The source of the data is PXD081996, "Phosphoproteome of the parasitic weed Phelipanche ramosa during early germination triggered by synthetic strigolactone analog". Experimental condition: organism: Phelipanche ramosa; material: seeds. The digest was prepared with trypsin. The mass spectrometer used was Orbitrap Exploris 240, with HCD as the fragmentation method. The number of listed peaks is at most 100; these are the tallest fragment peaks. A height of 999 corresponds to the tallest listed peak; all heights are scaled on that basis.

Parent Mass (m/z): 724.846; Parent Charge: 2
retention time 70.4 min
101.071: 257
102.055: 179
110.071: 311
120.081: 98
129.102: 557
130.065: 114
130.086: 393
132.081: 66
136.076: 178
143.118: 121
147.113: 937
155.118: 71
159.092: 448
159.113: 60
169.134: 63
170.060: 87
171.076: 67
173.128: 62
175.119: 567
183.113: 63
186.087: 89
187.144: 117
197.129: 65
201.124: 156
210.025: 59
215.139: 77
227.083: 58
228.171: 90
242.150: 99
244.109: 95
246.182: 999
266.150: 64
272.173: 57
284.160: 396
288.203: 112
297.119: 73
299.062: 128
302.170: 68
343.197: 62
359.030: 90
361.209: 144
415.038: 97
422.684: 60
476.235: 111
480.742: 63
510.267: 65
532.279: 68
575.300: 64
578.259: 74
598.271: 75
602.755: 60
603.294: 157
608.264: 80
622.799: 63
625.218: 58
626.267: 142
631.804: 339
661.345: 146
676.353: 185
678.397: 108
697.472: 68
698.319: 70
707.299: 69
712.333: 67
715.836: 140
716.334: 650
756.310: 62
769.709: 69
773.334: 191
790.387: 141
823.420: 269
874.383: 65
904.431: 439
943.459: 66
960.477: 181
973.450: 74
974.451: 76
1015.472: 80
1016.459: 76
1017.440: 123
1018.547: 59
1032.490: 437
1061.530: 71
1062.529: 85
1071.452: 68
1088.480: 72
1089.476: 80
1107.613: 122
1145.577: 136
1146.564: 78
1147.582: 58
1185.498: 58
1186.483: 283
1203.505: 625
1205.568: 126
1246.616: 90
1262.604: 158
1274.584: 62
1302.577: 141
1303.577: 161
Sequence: WGGSTHFTVEEAK (99%)
Theoretical neutral mass: 1447.6732 Da; Share of listed intensity explained: 44%; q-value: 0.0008; Neutral mass: 1447.677 Da
Peak annotations: 102.055 E immonium | 110.071 H immonium | 120.081 F immonium | 129.102 y1-H2O | 130.086 y1-NH3 | 147.113 y1 | 159.092 W immonium | 201.124 y2-NH3 | 244.109 b2 | 476.235 y4 | 480.742 y8 2+ | 575.300 y5 | 598.271 a6 | 603.294 y11 2+ | 608.264 b6-H2O | 622.799 y12-H2O 2+ | 626.267 b6 | 631.804 y12 2+ | 676.353 y6 | 715.836 precursor-H2O 2+ | 716.334 precursor-NH3 2+ | 773.334 b7 | 823.420 y7 | 874.383 b8 | 943.459 y8-NH3 | 960.477 y8 | 973.450 b9 | 974.451 b9 M+1 | 1061.530 y9 | 1062.529 y9 M+1 | 1205.568 y11 | 1262.604 y12 | 1274.584 a12 | 1302.577 b12 | 1303.577 b12 M+1